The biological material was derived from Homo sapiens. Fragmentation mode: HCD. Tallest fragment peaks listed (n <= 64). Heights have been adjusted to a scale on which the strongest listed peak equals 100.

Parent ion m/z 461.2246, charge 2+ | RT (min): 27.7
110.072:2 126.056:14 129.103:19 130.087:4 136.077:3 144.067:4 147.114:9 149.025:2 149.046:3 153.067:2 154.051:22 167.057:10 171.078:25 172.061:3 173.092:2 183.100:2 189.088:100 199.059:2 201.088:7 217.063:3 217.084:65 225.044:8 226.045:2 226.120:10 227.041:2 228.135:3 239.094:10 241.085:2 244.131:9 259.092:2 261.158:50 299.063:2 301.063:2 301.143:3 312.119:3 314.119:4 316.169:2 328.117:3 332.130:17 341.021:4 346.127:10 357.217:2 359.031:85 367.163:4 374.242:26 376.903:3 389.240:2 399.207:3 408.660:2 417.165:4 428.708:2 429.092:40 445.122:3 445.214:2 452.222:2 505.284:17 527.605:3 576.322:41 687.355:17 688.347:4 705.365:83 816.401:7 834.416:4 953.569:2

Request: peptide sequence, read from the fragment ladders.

The uncharged mass of the precursor at m/z 461.2246 (2+) is 920.435 Da.

Reading from the C-terminal end, the y series starts at water plus a proton (19.018):
y1 147.114: +128.096 = K
y2 261.158: +114.044 = N
y3 374.242: +113.084 = L/I
y4 505.284: +131.042 = M
y5 576.322: +71.038 = A
y6 705.365: +129.043 = E
y7 834.416: +129.051 = E
The last y ion falls 87.03 short of MH+, which corresponds to S

Series: b; read from: N-terminus; start: a proton (1.007):
b2 217.084: +216.077 = a gap that fits D + T, or E + S (order open)
b3 346.127: +129.043 = E
b4 417.165: +71.038 = A

The match is the peptide SEEAMINK. Its calculated mass is 920.427 Da. The mass differences alone cannot distinguish L from I.

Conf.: 99%
Ion assignments: y1 147.114, y2 261.158, y3 374.242, y4 505.284, y5 576.322, y6 705.365, y7 834.416, b2 217.084, b3 346.127, b4 417.165, y1-H2O 129.103, y1-NH3 130.087, y2-NH3 244.131, y3-NH3 357.217, y6-H2O 687.355, y7-H2O 816.401, b3-H2O 328.117, a2 189.088, prec-H2O(2+) 452.222, int(EA-CO) 173.092, int(EA) 201.088, int(IN) 228.135, int(EE-H2O) 241.085, int(EE) 259.092, int(EAM-H2O) 314.119, int(AMI) 316.169, int(EAM) 332.130, int(EAMI) 445.214